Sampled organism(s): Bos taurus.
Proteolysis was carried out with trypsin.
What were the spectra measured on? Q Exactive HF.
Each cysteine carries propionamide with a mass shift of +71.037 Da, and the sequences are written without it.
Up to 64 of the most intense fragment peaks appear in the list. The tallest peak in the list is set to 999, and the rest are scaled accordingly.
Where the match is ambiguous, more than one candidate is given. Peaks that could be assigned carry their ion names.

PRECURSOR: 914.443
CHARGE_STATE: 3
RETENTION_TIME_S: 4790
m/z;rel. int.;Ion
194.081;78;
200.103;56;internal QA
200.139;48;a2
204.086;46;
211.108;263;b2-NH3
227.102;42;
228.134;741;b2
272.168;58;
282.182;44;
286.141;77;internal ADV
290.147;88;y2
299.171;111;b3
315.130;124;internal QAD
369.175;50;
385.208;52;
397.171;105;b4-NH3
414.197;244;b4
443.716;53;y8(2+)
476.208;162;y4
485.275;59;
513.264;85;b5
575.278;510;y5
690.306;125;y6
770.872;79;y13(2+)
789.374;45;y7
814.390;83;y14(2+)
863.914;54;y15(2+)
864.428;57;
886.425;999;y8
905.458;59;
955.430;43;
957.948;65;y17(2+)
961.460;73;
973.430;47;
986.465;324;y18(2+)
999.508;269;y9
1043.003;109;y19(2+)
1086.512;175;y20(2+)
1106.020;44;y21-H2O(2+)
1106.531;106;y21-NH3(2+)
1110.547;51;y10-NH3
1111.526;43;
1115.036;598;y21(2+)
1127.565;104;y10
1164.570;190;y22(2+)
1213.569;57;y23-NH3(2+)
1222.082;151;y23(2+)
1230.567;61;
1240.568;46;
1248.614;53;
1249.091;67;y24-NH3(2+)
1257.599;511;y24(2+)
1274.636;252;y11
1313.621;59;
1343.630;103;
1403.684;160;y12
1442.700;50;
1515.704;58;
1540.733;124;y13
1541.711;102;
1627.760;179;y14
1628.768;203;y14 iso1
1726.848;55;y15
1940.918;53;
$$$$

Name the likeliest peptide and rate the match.
VQADVGSIGGMVSHEFQLPVDVGEDR 0.99

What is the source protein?
Probable proline--tRNA ligase, mitochondrial (PARS2, A0AAA9T877), residues 244 to 269.

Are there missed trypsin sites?
No missed sites.